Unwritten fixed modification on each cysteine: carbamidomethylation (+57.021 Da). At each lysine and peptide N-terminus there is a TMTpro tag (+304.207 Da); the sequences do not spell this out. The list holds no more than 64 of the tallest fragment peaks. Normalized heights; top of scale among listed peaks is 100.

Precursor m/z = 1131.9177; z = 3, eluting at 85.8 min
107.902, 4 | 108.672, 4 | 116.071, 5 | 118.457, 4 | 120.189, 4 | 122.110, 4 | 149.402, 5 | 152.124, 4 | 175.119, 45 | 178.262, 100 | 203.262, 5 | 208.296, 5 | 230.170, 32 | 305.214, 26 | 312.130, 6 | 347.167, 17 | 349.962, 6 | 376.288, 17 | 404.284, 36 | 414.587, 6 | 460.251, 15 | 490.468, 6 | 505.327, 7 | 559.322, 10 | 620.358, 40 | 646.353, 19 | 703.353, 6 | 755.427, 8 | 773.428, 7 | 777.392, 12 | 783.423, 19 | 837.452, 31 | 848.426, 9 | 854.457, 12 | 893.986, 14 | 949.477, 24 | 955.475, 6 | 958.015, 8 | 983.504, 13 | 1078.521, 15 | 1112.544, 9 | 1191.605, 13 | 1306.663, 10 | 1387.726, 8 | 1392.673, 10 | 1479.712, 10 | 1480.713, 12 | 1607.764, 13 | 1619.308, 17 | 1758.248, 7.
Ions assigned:
175.12	y1
305.21	cleaved tag
347.17	y3
376.29	a1
404.28	b1
460.25	y4
505.33	b2
559.32	y5
620.36	b3
646.35	y6
755.43	a4
777.39	y7
783.42	b4
837.45	b9 2+
848.43	y8
854.46	b5
893.99	b10 2+
949.48	y9
958.02	b11 2+
983.50	b6
1078.52	y10
1112.54	b7
1191.61	y11
1392.67	y13
1479.71	y14
1480.71	y14 isotope
1607.76	y15
Candidate: VTDYAEEKEIQSSNLETAMSVIGDR
How sure: secure
Close rivals: none close
Explained intensity: 64%
Cleavages seen: 21 of 24
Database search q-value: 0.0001

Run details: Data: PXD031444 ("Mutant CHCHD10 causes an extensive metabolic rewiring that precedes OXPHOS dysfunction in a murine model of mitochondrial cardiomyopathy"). The specimen is from Mus musculus. Recorded for this sample: material: heart. Digestion: trypsin. Which instrument and fragmentation? Orbitrap Fusion Lumos and HCD.